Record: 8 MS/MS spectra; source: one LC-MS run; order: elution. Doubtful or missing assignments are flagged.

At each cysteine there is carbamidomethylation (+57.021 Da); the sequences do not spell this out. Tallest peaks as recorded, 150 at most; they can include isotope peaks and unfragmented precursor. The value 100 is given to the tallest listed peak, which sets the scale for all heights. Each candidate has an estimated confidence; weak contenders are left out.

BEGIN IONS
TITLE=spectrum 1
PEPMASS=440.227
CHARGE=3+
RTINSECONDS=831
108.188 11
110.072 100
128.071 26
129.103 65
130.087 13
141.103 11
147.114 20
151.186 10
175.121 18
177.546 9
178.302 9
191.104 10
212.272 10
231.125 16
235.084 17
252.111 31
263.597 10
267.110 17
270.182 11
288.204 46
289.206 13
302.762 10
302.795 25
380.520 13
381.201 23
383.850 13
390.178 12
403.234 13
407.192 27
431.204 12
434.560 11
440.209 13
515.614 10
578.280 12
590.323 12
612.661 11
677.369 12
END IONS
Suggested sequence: unassigned

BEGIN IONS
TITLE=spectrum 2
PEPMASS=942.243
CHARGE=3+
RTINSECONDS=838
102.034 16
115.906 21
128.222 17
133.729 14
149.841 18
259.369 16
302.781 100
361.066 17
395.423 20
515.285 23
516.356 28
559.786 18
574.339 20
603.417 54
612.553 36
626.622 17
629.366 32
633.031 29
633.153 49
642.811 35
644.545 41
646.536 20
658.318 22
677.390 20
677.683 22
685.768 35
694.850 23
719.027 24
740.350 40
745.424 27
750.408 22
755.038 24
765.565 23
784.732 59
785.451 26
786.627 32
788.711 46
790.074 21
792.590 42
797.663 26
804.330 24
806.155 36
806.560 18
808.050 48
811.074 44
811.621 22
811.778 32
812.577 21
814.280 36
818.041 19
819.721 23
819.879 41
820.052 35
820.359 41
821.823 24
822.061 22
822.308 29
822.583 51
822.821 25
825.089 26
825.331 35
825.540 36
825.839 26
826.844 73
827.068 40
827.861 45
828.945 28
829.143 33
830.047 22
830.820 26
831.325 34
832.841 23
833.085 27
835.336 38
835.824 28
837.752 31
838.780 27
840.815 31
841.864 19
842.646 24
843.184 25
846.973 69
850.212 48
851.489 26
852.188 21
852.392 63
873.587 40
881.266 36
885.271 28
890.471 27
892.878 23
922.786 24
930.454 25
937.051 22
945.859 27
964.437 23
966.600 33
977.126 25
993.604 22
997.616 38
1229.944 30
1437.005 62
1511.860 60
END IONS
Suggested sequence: no peptide assigned

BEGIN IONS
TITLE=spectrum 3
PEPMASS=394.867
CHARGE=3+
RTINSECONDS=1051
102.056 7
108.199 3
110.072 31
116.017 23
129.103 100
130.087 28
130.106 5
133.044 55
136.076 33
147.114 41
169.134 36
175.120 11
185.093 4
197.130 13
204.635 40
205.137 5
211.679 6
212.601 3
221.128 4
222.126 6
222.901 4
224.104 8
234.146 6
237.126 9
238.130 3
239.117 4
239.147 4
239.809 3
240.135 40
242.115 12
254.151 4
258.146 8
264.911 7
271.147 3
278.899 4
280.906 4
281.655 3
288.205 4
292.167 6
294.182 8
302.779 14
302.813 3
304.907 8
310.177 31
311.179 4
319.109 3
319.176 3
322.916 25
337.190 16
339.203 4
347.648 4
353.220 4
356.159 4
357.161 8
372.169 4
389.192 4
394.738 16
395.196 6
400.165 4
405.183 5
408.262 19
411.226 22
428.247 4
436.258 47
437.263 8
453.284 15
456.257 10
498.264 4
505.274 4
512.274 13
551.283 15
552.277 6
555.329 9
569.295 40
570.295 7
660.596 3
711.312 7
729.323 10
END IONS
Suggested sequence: EKPVCGTTYK (confidence 99%)
Backbone bonds with an ion: 7 of 9
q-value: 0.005
Order not shown by the fragments: E1-K2, P3-V4
Assignments: 129.103 y1-H2O, 133.044 Imm-C(cam), 436.258 b4-H2O, 147.114 y1, 240.135 b2-H2O, 569.295 y5, 136.076 Imm-Y, 310.177 y2, 130.087 y1-NH3, 411.226 y3, 337.190 b3-H2O, 551.283 y5-H2O, 512.274 y4, 729.323 y6, 357.161 internal PVC, 258.146 b2, 437.263 b4-H2O iso1, 102.056 a1, 711.312 y6-H2O, 570.295 y5 iso1, 292.167 y2-H2O, 130.106 y1-H2O iso1, 311.179 y2 iso1, 389.192 precursor-NH3+++, 356.159 y6-H2O++, 319.109 internal CGT

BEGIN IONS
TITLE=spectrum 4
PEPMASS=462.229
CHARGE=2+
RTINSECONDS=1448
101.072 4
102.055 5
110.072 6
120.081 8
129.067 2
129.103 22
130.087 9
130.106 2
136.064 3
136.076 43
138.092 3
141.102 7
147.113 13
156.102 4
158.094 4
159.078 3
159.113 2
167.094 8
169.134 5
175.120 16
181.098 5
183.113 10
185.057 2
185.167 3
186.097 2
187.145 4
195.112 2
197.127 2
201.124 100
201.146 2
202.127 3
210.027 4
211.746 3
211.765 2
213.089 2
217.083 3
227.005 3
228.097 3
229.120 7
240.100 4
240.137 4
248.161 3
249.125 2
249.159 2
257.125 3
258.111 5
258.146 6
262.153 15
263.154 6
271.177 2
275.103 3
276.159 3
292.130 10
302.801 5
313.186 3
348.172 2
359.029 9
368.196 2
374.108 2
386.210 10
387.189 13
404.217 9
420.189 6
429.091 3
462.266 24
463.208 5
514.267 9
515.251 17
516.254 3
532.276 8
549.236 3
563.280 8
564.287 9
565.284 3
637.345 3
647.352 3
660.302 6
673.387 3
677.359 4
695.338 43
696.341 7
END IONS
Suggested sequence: DLYQQEK (confidence 85%) / none of these (confidence 15%)
Backbone bonds with an ion: 5 of 6
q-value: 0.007
Order not shown by the fragments: D1-L2
Assignments: 201.124 a2, 136.076 Imm-Y, 695.338 y5, 129.103 y1-H2O, 515.251 y4-NH3, 147.113 y1, 387.189 y3-NH3, 292.130 internal YQ, 386.210 y3-H2O, 404.217 y3, 514.267 y4-H2O, 130.087 y1-NH3, 532.276 y4, 696.341 y5 iso1, 229.120 b2, 258.146 y2-H2O, 420.189 internal YQQ, 102.055 Imm-E, 258.111 internal QE, 240.100 internal QE-H2O, 101.072 Imm-Q, 276.159 y2, 516.254 y4-NH3 iso1, 202.127 a2 iso1, 257.125 internal QQ, 549.236 internal YQQE, 348.172 y5++, 130.106 y1-H2O iso1

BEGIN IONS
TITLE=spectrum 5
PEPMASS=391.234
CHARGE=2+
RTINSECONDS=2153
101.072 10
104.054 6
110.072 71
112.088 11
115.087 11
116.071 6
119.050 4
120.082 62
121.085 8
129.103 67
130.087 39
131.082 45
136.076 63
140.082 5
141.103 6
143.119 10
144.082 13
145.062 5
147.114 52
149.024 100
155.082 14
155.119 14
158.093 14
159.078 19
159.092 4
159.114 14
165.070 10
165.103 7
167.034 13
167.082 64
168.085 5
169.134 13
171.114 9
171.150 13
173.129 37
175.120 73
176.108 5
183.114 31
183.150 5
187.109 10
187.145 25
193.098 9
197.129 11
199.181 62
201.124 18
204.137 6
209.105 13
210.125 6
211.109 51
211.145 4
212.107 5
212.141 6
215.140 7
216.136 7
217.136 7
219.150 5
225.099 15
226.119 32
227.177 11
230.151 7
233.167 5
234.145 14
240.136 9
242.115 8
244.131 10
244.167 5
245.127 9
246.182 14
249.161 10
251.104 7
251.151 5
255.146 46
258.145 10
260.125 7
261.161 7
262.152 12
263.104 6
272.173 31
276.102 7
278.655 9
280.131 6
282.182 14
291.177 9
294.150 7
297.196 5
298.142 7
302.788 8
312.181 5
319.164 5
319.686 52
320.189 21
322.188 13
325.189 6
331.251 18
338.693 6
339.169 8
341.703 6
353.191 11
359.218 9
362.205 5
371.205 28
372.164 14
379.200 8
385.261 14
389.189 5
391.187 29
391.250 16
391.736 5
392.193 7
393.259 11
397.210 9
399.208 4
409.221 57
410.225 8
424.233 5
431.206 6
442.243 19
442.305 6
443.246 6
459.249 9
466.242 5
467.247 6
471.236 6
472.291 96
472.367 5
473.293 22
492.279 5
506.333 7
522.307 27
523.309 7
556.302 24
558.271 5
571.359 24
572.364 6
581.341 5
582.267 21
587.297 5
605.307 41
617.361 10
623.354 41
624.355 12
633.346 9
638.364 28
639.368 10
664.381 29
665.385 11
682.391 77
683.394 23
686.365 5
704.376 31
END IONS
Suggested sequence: [Acetyl]-APSVLPR (confidence 55%) / none of these (confidence 45%)
Assignments: 175.120 y1, 211.109 b2, 255.146 y2-NH3, 183.114 a2, 272.173 y2, 571.359 y5, 158.093 y1-NH3, 385.261 y3, 112.088 Imm-R-NH3, 193.098 b2-H2O, 397.210 b4, 379.200 b4-H2O, 298.142 b3, 280.131 b3-H2O, 572.364 y5 iso1, 492.279 b5-H2O
Likely co-fragmented peptide: LLGSVVYAHSK [z=3] - 147.114 y1, 227.177 b2, 234.145 y2, 371.205 y3, 442.243 y4, 605.307 y5, 704.376 y6

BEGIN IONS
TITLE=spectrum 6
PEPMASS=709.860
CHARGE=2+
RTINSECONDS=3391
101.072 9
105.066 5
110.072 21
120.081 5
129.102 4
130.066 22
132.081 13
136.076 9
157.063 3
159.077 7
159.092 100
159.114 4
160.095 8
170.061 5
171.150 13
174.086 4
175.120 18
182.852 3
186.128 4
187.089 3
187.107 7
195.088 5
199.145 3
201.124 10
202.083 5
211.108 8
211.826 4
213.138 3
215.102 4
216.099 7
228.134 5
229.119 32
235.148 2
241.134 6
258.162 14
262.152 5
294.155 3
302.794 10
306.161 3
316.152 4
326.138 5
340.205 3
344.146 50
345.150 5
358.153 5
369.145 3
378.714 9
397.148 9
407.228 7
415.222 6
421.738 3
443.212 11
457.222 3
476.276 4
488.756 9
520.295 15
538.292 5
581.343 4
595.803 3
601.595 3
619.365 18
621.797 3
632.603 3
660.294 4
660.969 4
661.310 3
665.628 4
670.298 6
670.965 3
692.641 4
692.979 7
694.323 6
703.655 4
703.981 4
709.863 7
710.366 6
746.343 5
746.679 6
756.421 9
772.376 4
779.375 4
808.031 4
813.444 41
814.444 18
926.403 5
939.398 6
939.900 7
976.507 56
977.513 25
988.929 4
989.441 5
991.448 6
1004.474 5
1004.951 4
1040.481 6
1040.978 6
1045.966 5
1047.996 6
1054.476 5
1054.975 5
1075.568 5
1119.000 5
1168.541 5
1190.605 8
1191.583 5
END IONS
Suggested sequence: unassigned

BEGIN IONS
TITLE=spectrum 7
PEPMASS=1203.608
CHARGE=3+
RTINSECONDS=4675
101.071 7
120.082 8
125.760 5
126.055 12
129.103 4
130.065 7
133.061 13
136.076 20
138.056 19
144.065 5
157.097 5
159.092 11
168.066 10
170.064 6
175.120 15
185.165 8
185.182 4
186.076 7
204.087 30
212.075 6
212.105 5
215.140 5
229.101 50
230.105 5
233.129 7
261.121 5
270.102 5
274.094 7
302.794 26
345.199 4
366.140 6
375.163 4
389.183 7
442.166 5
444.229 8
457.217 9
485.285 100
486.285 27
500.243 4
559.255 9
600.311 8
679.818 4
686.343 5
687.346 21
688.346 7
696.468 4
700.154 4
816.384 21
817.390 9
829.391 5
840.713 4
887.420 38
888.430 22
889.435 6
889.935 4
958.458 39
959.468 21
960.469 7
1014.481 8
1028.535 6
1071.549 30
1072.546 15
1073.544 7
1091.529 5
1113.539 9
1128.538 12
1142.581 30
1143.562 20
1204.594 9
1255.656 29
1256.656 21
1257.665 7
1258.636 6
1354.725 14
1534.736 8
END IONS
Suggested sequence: no reliable match

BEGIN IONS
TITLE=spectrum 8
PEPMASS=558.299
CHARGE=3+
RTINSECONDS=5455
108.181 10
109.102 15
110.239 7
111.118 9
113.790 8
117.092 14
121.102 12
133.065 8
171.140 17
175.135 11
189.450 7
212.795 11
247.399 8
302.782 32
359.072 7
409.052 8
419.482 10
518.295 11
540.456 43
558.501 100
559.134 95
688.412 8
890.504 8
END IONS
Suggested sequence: no confident match

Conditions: Species listed for the study: Mus musculus and Rattus norvegicus. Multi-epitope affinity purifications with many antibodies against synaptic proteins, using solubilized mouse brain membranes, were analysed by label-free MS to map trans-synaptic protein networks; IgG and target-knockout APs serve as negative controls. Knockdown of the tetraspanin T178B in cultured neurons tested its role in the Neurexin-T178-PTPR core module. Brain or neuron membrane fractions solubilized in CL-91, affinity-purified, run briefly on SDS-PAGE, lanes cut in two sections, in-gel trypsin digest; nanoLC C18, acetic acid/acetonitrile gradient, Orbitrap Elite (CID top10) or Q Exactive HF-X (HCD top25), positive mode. Proteolysis: trypsin. Fragmentation type: HCD.